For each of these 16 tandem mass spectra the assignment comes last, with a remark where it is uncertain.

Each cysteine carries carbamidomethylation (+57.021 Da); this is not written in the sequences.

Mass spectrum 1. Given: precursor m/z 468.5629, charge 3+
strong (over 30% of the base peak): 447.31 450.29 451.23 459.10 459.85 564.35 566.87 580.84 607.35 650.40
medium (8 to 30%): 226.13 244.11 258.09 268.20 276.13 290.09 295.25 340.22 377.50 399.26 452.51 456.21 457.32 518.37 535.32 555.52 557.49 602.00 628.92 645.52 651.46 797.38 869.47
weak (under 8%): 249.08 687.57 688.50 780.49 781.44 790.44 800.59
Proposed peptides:
1. [Gln->pyro-Glu]-QREPLM[Oxidation]DGPHPK (0.99)
Modifications: cyclisation to pyroglutamate on the N-terminus and oxidation on M6
Intensity explained: 34%
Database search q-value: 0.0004
Taxon: Staphylococcus aureus
Precursor neutral mass: 1402.667 Da
Residues whose order the peaks leave open: Q1-R2, E3-P4, G8-H10, P11-K12
Fragment ions:
580.84  b10 2+
607.35  b5
650.40  y6
268.20  b2
456.21  y8 2+
244.11  y2
518.37  y5-NH3
535.32  y5
399.26  y7 2+
869.47  b7
797.38  y7
651.46  y6 M+1
226.13  y2-H2O
780.49  y7-NH3

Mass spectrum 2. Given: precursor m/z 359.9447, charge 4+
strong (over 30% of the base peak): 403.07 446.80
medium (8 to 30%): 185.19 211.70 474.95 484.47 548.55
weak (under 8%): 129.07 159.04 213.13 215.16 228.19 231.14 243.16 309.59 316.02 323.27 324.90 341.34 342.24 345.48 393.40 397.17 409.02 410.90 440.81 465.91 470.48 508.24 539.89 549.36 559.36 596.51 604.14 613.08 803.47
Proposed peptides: no peptide assigned
Precursor neutral mass: 1435.750 Da

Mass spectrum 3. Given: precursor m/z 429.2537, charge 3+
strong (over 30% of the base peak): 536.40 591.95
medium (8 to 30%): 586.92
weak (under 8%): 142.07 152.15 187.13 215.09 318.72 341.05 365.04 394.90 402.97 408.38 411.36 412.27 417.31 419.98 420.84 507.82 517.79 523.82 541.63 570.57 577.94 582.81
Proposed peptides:
1. LTGGVEGLLKGNK (0.90)
Modifications: none
Intensity explained: 66%
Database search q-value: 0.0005
Precursor neutral mass: 1284.739 Da
Residues whose order the peaks leave open: G3-K13
Fragment ions:
536.40  y11 2+
586.92  y12 2+
215.09  b2
187.13  a2

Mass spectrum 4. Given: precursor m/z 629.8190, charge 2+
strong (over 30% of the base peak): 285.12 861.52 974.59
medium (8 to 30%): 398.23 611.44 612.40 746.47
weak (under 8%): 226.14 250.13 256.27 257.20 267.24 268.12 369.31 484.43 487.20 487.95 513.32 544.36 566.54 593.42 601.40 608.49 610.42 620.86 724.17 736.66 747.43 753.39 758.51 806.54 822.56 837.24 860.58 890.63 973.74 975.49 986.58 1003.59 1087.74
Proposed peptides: not identified
Precursor neutral mass: 1257.623 Da

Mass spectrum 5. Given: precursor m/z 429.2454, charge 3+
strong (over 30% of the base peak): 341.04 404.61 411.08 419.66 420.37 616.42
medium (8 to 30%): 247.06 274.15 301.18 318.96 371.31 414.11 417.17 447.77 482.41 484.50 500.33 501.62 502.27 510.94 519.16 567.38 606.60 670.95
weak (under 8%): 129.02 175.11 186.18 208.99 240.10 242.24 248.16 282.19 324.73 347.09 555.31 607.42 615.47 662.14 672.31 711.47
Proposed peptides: not identified
Precursor neutral mass: 1284.714 Da

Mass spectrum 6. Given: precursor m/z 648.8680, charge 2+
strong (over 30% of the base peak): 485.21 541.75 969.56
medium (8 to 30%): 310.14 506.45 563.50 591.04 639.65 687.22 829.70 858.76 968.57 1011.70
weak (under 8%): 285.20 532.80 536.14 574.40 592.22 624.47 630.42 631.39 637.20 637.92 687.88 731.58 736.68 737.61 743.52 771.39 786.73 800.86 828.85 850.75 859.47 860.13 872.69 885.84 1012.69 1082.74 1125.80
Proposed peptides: no reliable match
Precursor neutral mass: 1295.721 Da

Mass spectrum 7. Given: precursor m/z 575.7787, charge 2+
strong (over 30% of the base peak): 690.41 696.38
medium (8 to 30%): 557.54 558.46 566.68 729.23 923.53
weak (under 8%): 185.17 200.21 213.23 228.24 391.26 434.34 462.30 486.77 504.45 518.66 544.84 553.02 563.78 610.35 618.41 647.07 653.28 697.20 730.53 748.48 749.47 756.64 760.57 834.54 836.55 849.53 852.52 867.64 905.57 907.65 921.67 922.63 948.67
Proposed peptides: unassigned
Precursor neutral mass: 1149.543 Da

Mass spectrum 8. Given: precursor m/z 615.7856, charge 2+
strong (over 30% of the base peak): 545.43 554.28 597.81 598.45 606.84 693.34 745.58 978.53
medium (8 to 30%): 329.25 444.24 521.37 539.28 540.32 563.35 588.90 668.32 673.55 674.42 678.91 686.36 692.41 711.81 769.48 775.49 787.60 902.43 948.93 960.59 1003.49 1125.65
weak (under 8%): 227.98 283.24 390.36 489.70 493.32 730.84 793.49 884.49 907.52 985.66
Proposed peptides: unknown
Precursor neutral mass: 1229.557 Da

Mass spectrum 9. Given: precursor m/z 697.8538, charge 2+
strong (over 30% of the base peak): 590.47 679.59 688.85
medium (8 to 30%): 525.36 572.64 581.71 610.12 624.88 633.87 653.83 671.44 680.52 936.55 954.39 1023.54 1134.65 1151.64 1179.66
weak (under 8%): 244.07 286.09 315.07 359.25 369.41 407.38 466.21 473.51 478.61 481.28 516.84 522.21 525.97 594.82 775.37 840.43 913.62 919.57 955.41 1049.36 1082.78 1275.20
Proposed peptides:
1. NTPQHETQSKPK (0.98)
Modifications: none
Intensity explained: 53%
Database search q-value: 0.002
Taxon: Staphylococcus aureus
Precursor neutral mass: 1393.693 Da
Residues whose order the peaks leave open: N1-T2, H5-S9
Fragment ions:
688.85  prec-H2O 2+
590.47  y10 2+
1151.64  b10
671.44  y6-NH3
936.55  b8 or y8-H2O
624.88  b11 2+
1179.66  y10
1134.65  b10-NH3
954.39  y8
1023.54  b9
919.57  b8-NH3
1082.78  y9

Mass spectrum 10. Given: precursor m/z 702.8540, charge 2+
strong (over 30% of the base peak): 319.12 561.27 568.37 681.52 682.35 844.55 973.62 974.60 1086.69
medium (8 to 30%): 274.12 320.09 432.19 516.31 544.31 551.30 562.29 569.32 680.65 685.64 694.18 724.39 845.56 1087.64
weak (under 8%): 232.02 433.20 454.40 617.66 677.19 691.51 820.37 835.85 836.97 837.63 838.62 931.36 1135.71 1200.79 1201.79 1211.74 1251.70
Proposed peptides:
1. M[Oxidation]GLNEREQRQK (0.65)
Precursor neutral mass: 1403.693 Da
Fragment ions:
973.62  y7
844.55  y6
561.27  b5
974.60  y7 M+1
845.56  y6 M+1
1087.64  y8
432.19  b4
694.18  prec-H2O 2+
544.31  b5-NH3 or y8 2+
562.29  b5 M+1
433.20  b4 M+1
1200.79  y9

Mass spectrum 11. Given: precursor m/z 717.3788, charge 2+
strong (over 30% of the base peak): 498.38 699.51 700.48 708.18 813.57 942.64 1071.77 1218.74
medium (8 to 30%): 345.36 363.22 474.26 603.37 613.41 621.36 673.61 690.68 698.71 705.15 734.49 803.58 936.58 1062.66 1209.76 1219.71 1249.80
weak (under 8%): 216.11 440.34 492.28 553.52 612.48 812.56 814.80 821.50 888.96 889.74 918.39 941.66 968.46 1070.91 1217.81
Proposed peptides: no reliable match
Precursor neutral mass: 1432.743 Da

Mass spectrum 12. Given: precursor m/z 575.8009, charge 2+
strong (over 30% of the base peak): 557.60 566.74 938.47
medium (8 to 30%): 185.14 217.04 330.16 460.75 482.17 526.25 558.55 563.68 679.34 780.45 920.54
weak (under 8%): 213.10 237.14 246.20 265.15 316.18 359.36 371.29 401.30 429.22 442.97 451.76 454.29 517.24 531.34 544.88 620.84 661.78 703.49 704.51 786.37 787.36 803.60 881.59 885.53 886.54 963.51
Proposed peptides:
1. VIGTTTTDASGK (0.90)
Modifications: none
Intensity explained: 59%
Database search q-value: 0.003
Taxon: Staphylococcus aureus
Precursor neutral mass: 1149.587 Da
Residues whose order the peaks leave open: T6-K12
Fragment ions:
938.47  y10
566.74  prec-H2O 2+
780.45  y8
679.34  y7
920.54  y10-H2O
185.14  a2
460.75  y10-H2O 2+
526.25  y11 2+
213.10  b2
881.59  y9
454.29  b5-H2O
371.29  b4

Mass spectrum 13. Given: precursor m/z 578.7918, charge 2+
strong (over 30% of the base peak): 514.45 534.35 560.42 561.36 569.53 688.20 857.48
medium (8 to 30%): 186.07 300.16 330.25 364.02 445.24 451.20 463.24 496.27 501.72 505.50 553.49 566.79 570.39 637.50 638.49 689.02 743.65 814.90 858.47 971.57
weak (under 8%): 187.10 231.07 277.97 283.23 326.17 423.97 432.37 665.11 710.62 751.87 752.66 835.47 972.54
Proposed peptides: no reliable match
Precursor neutral mass: 1155.569 Da

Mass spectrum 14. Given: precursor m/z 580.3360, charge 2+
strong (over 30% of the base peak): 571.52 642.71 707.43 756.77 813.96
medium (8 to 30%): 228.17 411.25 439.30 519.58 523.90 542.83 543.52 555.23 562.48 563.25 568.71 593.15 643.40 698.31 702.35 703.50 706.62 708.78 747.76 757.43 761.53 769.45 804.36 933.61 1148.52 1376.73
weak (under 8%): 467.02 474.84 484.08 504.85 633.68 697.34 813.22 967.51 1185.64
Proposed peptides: no peptide assigned
Precursor neutral mass: 1158.657 Da

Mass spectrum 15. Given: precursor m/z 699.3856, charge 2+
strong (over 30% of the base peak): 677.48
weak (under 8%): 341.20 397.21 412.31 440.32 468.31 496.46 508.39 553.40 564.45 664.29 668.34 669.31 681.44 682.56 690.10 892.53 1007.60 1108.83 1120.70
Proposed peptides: unknown
Precursor neutral mass: 1396.757 Da

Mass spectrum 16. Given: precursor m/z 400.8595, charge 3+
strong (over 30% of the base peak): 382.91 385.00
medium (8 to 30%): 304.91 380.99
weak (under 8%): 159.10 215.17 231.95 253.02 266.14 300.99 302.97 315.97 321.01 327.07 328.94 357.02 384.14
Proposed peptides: unidentified
Precursor neutral mass: 1199.557 Da

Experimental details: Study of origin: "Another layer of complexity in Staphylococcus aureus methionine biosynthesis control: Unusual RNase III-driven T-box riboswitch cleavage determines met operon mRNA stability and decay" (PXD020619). Source species: Staphylococcus aureus subsp. aureus str. Newman. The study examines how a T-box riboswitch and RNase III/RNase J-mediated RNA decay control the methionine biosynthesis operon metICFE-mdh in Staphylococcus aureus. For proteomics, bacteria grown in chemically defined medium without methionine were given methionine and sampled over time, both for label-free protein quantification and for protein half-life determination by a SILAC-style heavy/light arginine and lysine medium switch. Peptides were produced with trypsin as the protease. Low-resolution MS/MS; allow 0.5 m/z on fragment masses.